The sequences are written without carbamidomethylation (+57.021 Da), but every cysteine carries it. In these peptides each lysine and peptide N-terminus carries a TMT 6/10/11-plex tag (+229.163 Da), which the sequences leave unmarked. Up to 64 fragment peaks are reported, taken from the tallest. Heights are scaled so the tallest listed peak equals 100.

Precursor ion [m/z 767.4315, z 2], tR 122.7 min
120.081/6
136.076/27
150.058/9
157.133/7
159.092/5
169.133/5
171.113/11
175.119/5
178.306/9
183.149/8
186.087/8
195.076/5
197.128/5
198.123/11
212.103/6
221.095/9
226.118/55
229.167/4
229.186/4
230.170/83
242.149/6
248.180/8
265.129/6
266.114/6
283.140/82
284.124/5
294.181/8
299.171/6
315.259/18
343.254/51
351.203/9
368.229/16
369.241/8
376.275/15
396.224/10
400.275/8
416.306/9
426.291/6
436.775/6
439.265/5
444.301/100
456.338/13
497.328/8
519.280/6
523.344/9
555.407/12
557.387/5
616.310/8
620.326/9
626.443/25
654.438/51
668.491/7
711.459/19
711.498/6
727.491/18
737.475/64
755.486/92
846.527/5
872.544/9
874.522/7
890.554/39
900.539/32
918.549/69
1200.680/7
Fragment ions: 150.058 (y1 +M), 221.095 (y2 +A), 616.310 (y6), 343.254 (b1 +L), 444.301 (b2 +T), 654.438 (b4 +PI), 755.486 (b5 +T), 918.549 (b6 +Y), 1200.680 (b9 +PQG), 426.291 (b2-H2O), 523.344 (b3-H2O), 737.475 (b5-H2O), 900.539 (b6-H2O), 315.259 (a1), 416.306 (a2), 626.443 (a4), 727.491 (a5), 890.554 (a6), 171.113 (internal GL), 186.087 (internal QG), 198.123 (internal PQ-CO), 226.118 (internal PQ), 242.149 (internal GLA), 283.140 (internal PQG), 299.171 (internal QGL), 396.224 (internal PQGL), 136.076 (Imm-Y), 230.170 (tag ion)
Likeliest peptide: LTPITYPQGLAM (prob. 0.99)
PTMs: only the fixed ones
Elemental formula: C68[13C]4H117N14[15N]O19S
Monoisotopic mass: 1532.8475 Da
Mass error: +0.6 ppm
From protein: Ras-related C3 botulinum toxin substrate 1 (Rac1, P63001)
Location: 134-145
Observed mass: 1532.848 Da
Stretches of unproven order: P3-I4, P7-G9

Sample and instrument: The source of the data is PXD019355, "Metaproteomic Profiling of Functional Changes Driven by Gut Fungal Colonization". The sample originates from Mus musculus. The sample: material: jejunal tissue. Peptides were generated by digestion with trypsin. Fragmentation was carried out by HCD, with Orbitrap Fusion Lumos as the instrument.